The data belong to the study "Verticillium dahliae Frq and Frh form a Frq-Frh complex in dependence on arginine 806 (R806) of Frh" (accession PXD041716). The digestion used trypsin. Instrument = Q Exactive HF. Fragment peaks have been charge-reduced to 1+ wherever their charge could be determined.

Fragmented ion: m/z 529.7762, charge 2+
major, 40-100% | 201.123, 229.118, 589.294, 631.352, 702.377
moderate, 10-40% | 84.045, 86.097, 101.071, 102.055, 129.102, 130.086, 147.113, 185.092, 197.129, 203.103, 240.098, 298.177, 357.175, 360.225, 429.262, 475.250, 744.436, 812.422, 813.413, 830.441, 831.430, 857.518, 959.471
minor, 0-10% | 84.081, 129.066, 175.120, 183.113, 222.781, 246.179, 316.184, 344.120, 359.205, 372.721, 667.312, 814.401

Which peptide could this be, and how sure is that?
- VEQINDNVK	0.99

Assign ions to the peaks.
147.113 (y(1)); 246.179 (y(2)); 360.225 (y(3)); 475.250 (y(4)); 589.294 (y(5)); 702.377 (y(6)); 830.441 (y(7)); 959.471 (y(8)); 229.118 (b(2)); 357.175 (b(3)); 129.102 (y(1)-H2O); 130.086 (y(1)-NH3); 812.422 (y(7)-H2O); 813.413 (y(7)-NH3); 201.123 (a(2)); 344.120 (internal NDN); 84.045 (imm E-H2O); 84.081 (imm K-NH3); 86.097 (imm L/I); 101.071 (imm Q); 102.055 (imm E)

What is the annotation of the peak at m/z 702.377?
m/z 702.377 represents y(6), namely the last 6 residues (INDNVK), charge 1+.